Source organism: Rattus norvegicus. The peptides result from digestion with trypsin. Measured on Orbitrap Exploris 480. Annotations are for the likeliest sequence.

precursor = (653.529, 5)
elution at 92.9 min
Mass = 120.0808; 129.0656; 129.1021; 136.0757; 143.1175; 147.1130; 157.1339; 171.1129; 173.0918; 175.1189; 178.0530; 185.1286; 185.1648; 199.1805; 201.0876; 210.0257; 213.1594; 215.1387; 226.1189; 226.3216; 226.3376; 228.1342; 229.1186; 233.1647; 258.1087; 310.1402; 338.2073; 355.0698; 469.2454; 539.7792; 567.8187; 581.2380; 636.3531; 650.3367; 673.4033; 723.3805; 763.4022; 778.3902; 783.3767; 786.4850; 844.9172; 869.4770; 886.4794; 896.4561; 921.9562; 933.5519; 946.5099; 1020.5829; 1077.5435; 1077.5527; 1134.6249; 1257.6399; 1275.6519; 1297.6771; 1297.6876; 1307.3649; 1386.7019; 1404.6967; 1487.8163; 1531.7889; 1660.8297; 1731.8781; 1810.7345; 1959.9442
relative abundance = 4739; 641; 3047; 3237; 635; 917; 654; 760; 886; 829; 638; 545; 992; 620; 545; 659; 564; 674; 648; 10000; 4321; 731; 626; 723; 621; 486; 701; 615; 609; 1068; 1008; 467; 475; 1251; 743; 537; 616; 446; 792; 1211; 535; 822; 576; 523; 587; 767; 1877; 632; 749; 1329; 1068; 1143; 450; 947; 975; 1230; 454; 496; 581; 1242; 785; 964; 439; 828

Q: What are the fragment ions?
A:
mz,ion
120.0808,immonium F
129.1021,y1-18
136.0757,immonium Y
147.1130,y1
567.8187,y9^2
673.4033,y5
786.4850,y6
921.9562,y15-17^2
933.5519,y7
946.5099,b9
1020.5829,y8
1077.5527,b10
1134.6249,y9
1257.6399,b12-18
1275.6519,b12
1297.6876,y10
1404.6967,b13
1531.7889,y12
1660.8297,y13
1731.8781,y14

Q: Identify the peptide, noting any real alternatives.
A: GNKPDLHLAMPTEQAESFYNSFLEQLRK
Match probability: 99%
Other possibilities: n/a

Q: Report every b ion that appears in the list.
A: b9, b10, b12 and b13.

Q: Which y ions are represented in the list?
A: y1, y5, y6, y7, y8, y9, y10, y12, y13 and y14.

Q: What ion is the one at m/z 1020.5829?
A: m/z 1020.5829 is due to y8, that is, the last 8 residues (SFLEQLRK), charge 1+.